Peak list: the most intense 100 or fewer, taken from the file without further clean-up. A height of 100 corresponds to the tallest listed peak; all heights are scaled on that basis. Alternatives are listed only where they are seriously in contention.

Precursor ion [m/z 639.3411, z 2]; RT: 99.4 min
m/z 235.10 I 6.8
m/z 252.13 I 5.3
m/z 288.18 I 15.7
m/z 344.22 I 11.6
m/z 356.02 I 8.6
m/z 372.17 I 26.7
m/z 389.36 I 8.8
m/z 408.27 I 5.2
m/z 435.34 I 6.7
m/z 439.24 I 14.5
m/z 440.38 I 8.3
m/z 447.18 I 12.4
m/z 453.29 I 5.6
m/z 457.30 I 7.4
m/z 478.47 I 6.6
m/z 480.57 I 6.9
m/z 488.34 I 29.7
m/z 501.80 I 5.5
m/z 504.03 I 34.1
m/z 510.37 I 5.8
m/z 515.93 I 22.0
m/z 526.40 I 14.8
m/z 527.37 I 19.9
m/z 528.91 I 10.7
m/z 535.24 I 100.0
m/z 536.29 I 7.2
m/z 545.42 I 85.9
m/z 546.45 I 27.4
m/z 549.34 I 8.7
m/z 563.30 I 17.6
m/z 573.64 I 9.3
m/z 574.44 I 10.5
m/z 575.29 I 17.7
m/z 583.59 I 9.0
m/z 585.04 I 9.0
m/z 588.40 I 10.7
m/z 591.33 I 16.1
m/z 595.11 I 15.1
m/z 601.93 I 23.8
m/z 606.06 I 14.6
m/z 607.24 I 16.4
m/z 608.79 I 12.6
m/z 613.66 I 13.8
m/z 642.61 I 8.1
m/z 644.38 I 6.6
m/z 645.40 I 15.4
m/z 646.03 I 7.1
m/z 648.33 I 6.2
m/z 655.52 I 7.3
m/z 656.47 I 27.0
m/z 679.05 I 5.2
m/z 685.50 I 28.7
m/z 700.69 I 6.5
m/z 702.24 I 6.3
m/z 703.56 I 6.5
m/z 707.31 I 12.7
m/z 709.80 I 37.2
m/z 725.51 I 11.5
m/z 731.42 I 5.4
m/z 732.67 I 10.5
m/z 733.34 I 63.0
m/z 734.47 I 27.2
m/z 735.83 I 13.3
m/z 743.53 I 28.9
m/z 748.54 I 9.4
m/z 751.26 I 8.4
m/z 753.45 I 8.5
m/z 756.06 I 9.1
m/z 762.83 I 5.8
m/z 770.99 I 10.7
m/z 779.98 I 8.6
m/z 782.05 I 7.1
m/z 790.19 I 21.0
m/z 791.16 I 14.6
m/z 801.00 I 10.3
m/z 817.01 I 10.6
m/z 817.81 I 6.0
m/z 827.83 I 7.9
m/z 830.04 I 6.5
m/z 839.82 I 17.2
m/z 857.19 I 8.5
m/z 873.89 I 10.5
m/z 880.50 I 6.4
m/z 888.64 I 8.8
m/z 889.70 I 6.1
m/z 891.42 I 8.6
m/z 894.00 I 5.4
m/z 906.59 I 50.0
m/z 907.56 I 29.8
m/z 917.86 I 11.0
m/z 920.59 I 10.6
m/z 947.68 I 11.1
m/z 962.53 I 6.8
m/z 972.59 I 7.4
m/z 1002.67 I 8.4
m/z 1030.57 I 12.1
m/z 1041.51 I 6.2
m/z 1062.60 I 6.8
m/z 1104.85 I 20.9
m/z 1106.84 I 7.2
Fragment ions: 288.18 -> y2 +LR, 488.34 -> y4 +TV, 545.42 -> y5 +G, 644.38 -> y6 +V, 743.53 -> y7 +V, 906.59 -> y8 +Y, 372.17 -> b3 +[Formyl]-EDV, 535.24 -> b4 +Y, 733.34 -> b6 +VV, 891.42 -> b8 +GT, 527.37 -> y5-18, 725.51 -> y7-18, 972.59 -> b9-18, 344.22 -> a3, 962.53 -> a9, 536.29 -> b4+i, 546.45 -> y5+i, 734.47 -> b6+i, 907.56 -> y8+i
Best match: [Formyl]-EDVYVVGTVLR
Est. probability: 90%
Alternative assignments: none in contention
Molecular formula: C57H92N14O19
Calculated monoisotopic mass: 1276.6663 Da
Cleavages seen: 7 of 10
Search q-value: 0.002
Source protein: C4b-binding protein alpha chain (C4BPA, P04003)

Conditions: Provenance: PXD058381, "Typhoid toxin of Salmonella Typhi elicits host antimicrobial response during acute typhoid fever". Sample origin: Homo sapiens. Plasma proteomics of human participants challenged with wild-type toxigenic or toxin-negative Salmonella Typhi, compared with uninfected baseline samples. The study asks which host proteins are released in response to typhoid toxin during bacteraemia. Sample conditions: material: blood plasma, immunodepleted of 14 abundant proteins. Enzymatic digestion was performed using trypsin. The measurements used LTQ Orbitrap Elite as the mass spectrometer and CID for fragmentation. The fragment scans are low resolution (about ±0.5 m/z).